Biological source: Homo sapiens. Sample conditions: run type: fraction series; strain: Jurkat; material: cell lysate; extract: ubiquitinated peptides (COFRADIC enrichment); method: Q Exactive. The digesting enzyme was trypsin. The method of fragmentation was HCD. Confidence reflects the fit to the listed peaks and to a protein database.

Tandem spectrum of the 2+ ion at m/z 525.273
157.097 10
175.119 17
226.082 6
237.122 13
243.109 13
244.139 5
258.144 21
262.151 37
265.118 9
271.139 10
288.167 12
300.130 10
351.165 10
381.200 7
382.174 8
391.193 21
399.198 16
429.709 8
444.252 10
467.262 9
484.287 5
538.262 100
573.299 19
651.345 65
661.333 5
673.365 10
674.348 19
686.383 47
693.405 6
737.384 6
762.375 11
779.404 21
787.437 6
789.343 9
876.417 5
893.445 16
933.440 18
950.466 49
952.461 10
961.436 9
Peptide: VGNQIFQ[+0.9840]SR
Posterior probability: 0.99
Elemental formula: C45H72N14O15
Matched intensity: 64%
Stretches of unproven order: none
Assignments: y4 (538.262), y5 (651.345), y8 (950.466), y2 (262.151), y6 (779.404), y3 (391.193), y8-NH3 (933.440), y1 (175.119), b4 (399.198), y7 (893.445), internal-NQ (243.109), y6-NH3 (762.375), b3 (271.139), b2 (157.097), internal-GNQ (300.130), b4-NH3 (382.174), y6-H2O²⁺ (381.200), y7-NH3 (876.417), y2-H2O (244.139)